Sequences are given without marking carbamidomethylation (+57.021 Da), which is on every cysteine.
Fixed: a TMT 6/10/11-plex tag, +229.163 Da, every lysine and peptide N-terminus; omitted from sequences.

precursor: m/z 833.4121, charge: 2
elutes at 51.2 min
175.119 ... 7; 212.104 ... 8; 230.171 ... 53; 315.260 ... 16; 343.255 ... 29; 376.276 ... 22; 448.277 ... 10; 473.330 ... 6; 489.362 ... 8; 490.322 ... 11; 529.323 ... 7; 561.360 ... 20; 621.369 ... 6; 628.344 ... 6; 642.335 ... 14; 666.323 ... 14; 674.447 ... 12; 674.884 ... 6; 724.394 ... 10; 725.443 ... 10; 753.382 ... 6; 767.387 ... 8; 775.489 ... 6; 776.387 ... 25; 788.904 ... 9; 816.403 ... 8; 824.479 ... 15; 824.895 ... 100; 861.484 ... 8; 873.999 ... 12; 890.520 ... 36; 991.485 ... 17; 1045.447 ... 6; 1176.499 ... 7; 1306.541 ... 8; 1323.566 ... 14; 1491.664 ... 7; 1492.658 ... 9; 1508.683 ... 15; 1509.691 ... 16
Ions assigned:
y9	1045.45
y10	1176.50
y11	1323.57
b1	343.26
b2	490.32
b3	621.37
y11-17	1306.54
a1	315.26
precursor-17^2+	824.90
tag ion	230.17
Peptide: LFMAQALQEYSN with a sodium ion in place of a proton (+21.982 Da) (unlocalised)
Match confidence: outside chance
Alternatives: nothing close

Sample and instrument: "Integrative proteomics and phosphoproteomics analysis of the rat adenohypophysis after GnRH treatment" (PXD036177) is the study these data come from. Sample source (organism): Rattus norvegicus. Recorded for this sample: material: adenohypophysis; multiplexed conditions: negative control and GnRH (gonadorelin) treated. Peptides were produced with trypsin as the protease. MS2 spectra: HCD, acquired on Q Exactive HF.